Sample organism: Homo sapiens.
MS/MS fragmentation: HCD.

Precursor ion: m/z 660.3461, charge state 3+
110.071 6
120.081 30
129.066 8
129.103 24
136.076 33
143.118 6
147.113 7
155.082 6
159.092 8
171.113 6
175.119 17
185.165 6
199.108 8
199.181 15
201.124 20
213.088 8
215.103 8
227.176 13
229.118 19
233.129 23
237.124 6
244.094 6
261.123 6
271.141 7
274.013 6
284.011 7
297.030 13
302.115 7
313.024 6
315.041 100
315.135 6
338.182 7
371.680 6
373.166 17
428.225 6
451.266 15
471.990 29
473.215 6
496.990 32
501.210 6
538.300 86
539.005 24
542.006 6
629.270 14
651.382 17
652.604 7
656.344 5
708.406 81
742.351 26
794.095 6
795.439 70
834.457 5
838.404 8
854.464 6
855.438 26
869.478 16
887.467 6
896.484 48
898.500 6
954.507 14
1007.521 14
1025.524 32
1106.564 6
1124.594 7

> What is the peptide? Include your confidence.
AGADWQLLVETSGISIYR, confident

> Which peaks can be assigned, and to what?
129.066 b2
136.076 immonium Y
143.118 internal-GI-CO
159.092 immonium W
171.113 internal-GI
175.119 y1
199.181 internal-LL-CO
201.124 internal-IS
227.176 internal-LL
229.118 internal-VE
244.094 internal-GAD
302.115 internal-DW
338.182 y2
451.266 y3
473.215 a5
501.210 b5
538.300 y4
629.270 b6
651.382 y5
708.406 y6
742.351 b7
795.439 y7
838.404 b8-NH3
855.438 b8
896.484 y8
954.507 b9
1007.521 y9-H2O
1025.524 y9
1124.594 y10